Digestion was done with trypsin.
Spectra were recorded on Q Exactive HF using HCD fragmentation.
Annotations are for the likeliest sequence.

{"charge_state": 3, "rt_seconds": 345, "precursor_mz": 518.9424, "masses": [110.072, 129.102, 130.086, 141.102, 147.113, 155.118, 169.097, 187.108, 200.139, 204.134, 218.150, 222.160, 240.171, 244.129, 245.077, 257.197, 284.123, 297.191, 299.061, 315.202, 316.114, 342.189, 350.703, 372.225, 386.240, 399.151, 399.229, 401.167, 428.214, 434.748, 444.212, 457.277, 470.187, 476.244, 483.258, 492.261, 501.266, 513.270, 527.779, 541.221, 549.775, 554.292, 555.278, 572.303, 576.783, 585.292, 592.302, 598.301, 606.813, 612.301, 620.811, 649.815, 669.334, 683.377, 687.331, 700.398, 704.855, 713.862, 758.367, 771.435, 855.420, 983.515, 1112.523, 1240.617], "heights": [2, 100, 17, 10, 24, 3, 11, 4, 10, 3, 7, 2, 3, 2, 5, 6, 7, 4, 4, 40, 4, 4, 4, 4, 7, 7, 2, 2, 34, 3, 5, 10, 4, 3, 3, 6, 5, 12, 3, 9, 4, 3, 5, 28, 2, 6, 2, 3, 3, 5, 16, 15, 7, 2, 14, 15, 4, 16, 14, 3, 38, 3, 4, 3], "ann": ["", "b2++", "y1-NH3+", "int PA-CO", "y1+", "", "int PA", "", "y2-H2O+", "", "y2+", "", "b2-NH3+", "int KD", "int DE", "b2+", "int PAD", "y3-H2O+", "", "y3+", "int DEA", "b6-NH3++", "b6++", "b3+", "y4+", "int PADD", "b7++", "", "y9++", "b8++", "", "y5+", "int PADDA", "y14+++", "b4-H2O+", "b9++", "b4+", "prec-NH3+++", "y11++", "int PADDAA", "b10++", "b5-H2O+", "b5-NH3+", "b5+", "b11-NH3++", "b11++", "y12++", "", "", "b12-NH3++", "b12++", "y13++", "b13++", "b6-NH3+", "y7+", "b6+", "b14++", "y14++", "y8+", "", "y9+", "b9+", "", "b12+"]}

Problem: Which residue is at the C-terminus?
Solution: That is lysine (K).

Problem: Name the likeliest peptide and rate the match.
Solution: KKDEAKPADDAAPAK
Estimated probability: 99%